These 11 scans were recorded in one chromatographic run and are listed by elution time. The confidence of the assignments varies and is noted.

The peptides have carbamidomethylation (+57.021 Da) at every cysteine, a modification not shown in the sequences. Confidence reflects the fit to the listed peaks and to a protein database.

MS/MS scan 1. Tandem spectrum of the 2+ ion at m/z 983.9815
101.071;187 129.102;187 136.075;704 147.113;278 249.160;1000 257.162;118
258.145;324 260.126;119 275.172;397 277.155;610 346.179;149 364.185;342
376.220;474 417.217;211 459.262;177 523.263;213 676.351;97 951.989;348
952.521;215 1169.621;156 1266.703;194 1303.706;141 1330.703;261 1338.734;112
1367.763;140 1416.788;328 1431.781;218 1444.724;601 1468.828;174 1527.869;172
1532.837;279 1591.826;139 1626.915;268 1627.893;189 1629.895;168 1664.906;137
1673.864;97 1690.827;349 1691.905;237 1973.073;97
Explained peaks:
- 249.160: a2
- 136.075: imm. Y
- 277.155: b2
- 1444.724: b13
- 376.220: y3
- 275.172: y2
- 1690.827: y15
- 951.989: prec-CH4SO 2+
- 364.185: b3
- 258.145: y2-NH3
- 147.113: y1
- 417.217: b4-H2O
- 129.102: y1-H2O
- 101.071: imm. Q
- 346.179: b3-H2O
- 260.126: internal SAT
- 257.162: y2-H2O
Interpretation: YLSATTGFGRNYIM(ox)TQK (prob. 0.90)
Elemental formula: C87H135N23O27S
Theoretical neutral mass: 1965.9618 Da
Share of listed intensity explained: 60%

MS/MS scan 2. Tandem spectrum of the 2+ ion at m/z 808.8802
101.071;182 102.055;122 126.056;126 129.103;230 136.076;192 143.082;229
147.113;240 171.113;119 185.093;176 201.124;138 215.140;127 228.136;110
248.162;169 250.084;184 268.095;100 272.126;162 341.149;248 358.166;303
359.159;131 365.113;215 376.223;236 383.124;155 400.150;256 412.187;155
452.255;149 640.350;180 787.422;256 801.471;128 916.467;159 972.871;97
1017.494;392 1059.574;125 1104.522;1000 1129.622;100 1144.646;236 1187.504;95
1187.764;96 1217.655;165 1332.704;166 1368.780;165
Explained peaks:
- 1104.522: y9
- 1017.494: y8
- 400.150: b3
- 147.113: y1
- 376.223: y3
- 129.103: y1-H2O
- 143.082: a1
- 136.076: imm. Y
- 101.071: imm. Q
- 248.162: y2
- 412.187: internal FTY
- 383.124: b3-NH3
- 102.055: imm. E
- 268.095: b2-NH3
Interpretation: (ac)-QNDISTEFTYQTK (prob. 0.99)
Elemental formula: C70H105N17O27
Theoretical neutral mass: 1615.7366 Da
Share of listed intensity explained: 47%

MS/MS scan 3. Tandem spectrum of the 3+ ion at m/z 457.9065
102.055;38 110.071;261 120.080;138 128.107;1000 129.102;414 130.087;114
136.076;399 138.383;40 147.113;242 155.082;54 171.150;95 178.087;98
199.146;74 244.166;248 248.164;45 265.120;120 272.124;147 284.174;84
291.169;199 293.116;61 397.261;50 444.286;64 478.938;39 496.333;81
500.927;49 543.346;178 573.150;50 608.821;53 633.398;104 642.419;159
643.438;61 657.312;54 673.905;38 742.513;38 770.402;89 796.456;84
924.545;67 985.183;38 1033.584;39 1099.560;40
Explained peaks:
- 128.107: a1
- 129.102: y1-H2O
- 136.076: imm. Y
- 110.071: imm. H
- 147.113: y1
- 291.169: a2
- 265.120: internal YE-CO
- 130.087: y1-NH3
- 633.398: y5
- 796.456: y6
- 284.174: y2
- 496.333: y4
- 293.116: internal YE
- 608.821: y10 2+
- 397.261: y3
- 102.055: imm. E
Interpretation: (ac)-IYEGAYHVLHK (prob. 0.99)
Elemental formula: C65H94N16O17
Theoretical neutral mass: 1370.6983 Da
Share of listed intensity explained: 63%

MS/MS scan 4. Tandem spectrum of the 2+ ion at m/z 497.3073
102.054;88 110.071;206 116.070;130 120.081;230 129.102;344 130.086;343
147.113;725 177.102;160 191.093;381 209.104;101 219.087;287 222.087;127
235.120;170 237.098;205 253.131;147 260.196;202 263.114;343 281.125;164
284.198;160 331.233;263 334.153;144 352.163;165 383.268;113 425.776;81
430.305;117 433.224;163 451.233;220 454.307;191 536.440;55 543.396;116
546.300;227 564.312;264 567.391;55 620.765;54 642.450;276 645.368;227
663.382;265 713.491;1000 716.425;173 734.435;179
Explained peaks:
- 713.491: y7
- 147.113: y1
- 129.102: y1-H2O
- 130.086: y1-NH3
- 263.114: b2-H2O
- 642.450: y6
- 663.382: b6
- 564.312: b5
- 331.233: y3
- 546.300: b5-H2O
- 645.368: b6-H2O
- 451.233: b4
- 110.071: imm. H
- 260.196: y2
- 352.163: b3
- 281.125: b2
- 433.224: b4-H2O
- 284.198: internal AVL
- 253.131: a2
- 334.153: b3-H2O
- 116.070: a1
- 430.305: y4
- 543.396: y5
- 383.268: internal AVLV
- 209.104: internal HA
- 425.776: y8 2+
Interpretation: (ac)-THAVLVALK (prob. 0.99)
Elemental formula: C46H80N12O12
Theoretical neutral mass: 992.6019 Da
Share of listed intensity explained: 73%

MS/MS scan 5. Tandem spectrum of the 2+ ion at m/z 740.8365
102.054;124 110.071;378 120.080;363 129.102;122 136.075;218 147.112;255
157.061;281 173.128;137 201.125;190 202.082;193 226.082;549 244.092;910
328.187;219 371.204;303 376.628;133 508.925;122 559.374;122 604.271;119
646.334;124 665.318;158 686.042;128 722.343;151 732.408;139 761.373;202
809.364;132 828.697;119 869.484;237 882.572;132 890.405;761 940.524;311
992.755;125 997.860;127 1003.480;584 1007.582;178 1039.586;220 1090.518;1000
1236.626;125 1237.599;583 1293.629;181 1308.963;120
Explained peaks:
- 1090.518: y9
- 244.092: b2
- 890.405: y7
- 1003.480: y8
- 1237.599: y10
- 226.082: b2-H2O
- 110.071: imm. H
- 120.080: imm. F
- 371.204: y3
- 147.112: y1
- 761.373: y6
- 201.125: internal SL
- 173.128: internal SL-CO
- 646.334: y5
- 102.054: a1
- 129.102: y1-H2O
Interpretation: (ac)-SNFSLEDFQHSK (prob. 0.99)
Elemental formula: C65H93N17O23
Theoretical neutral mass: 1479.6630 Da
Share of listed intensity explained: 62%

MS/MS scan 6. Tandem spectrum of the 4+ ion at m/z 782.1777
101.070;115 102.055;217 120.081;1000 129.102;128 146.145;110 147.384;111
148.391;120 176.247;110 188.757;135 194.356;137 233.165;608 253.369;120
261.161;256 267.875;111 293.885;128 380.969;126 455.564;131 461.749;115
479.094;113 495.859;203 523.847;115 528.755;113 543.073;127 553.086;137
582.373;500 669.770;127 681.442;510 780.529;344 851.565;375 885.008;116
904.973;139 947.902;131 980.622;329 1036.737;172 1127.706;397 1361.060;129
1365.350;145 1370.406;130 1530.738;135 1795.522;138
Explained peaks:
- 120.081: imm. F
- 233.165: a2
- 681.442: y6
- 582.373: y5
- 261.161: b2
- 102.055: imm. E
- 129.102: y1-H2O
- 101.070: imm. Q
Interpretation: FLPERASAILNRM(ox)QNIQFEAVVGHKIK (prob. 0.60); other (prob. 0.40)

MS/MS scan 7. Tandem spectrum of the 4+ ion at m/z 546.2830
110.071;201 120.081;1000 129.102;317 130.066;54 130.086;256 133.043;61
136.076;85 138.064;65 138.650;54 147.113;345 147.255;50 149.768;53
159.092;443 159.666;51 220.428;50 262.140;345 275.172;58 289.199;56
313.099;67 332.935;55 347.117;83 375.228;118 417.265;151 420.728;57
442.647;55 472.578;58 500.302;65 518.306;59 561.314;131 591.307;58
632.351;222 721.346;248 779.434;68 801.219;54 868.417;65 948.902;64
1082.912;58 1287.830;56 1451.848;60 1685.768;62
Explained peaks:
- 120.081: imm. F
- 159.092: imm. W
- 147.113: y1
- 262.140: y2
- 129.102: y1-H2O
- 130.086: y1-NH3
- 721.346: y5
- 632.351: b5
- 110.071: imm. H
- 417.265: b3
- 561.314: y4
- 375.228: y3
- 779.434: b6
- 500.302: b4-H2O
- 868.417: y6
- 133.043: imm. C(cam)
- 518.306: b4
Interpretation: RIFTNFHRQLFCWIDK at M+1 (prob. 0.75); RIFTNFHRQ(deam)LFCWIDK (prob. 0.05); RLFTNFHRQ(deam)LFCWLDK (prob. 0.05)

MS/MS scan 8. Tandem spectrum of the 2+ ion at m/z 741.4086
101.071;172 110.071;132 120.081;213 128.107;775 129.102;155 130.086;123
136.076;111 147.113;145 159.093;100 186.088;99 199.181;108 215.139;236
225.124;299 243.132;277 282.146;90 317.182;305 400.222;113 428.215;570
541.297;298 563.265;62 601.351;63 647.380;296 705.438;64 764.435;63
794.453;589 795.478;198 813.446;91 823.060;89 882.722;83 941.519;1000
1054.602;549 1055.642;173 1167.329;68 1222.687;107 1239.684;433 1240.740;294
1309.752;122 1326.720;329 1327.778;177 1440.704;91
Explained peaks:
- 941.519: y8
- 128.107: a1
- 794.453: y7
- 428.215: b4
- 1054.602: y9
- 1239.684: y11
- 1326.720: y12
- 225.124: b2-H2O
- 541.297: b5
- 647.380: y6
- 243.132: b2
- 215.139: a2
- 120.081: imm. F
- 101.071: imm. Q
- 129.102: y1-H2O
- 147.113: y1
- 130.086: y1-NH3
- 400.222: a4
- 186.088: internal GQ
- 282.146: b3-H2O
Interpretation: (ac)-ISGQLFFSGRSLK (prob. 0.99)
Elemental formula: C68H108N18O19
Theoretical neutral mass: 1480.8038 Da
Share of listed intensity explained: 73%

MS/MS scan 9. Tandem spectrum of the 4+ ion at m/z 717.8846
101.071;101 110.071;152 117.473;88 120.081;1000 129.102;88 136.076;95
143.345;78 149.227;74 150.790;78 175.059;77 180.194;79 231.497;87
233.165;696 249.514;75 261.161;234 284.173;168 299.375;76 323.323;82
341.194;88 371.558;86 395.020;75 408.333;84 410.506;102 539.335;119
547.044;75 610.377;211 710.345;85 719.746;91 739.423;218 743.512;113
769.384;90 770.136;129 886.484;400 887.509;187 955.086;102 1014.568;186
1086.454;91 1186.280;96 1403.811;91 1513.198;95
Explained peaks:
- 120.081: imm. F
- 233.165: a2
- 886.484: y8
- 261.161: b2
- 739.423: y7
- 610.377: y6
- 284.173: y2
- 110.071: imm. H
- 539.335: y5
- 101.071: imm. Q
- 341.194: y3
- 129.102: y1-H2O
Interpretation: FLPERASAILNRMQNIQFEAVVGHK (prob. 0.90)
Elemental formula: C128H206N38O35S
Theoretical neutral mass: 2867.5229 Da
Share of listed intensity explained: 57%

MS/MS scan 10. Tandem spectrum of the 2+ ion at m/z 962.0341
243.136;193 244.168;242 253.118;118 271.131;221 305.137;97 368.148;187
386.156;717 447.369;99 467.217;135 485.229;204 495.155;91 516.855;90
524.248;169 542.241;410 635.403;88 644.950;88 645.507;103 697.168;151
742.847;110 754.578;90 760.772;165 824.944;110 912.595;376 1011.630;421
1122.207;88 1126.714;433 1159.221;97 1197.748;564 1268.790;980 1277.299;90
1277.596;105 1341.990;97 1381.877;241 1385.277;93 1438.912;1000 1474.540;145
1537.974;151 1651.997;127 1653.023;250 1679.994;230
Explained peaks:
- 386.156: b3
- 1011.630: y9
- 542.241: b5
- 244.168: y2
- 271.131: b2
- 485.229: b4
- 243.136: a2
- 368.148: b3-H2O
- 467.217: b4-H2O
- 253.118: b2-H2O
Interpretation: (ac)-EVDVGLAADVGTLQRLPK (prob. 0.90)
Elemental formula: C84H143N23O28
Theoretical neutral mass: 1922.0473 Da
Share of listed intensity explained: 30%

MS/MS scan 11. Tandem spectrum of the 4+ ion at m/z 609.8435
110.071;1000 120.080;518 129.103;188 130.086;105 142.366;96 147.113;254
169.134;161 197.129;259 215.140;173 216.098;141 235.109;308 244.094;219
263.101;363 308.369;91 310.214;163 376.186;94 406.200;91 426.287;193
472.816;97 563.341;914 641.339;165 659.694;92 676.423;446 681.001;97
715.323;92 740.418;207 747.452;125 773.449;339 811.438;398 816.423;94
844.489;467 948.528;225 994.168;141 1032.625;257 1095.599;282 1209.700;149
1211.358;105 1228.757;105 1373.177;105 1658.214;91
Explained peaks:
- 110.071: imm. H
- 563.341: b5
- 120.080: b2-NH3 2+
- 676.423: b6
- 811.438: y7
- 235.109: internal FS
- 197.129: internal PV
- 147.113: y1
- 244.094: internal NE
- 426.287: b4
- 129.103: y1-H2O
- 641.339: y5
- 310.214: internal PVI
- 169.134: internal PV-CO
- 216.098: internal NE-CO
- 130.086: y1-NH3
Interpretation: VRGIHLINEPVIFHAVFSM(ox)IK (prob. 0.90)
Elemental formula: C114H182N30O27S
Theoretical neutral mass: 2435.3511 Da
Share of listed intensity explained: 58%

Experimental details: The sample is from Homo sapiens. The digestion used trypsin. MS2 fragmentation method: HCD.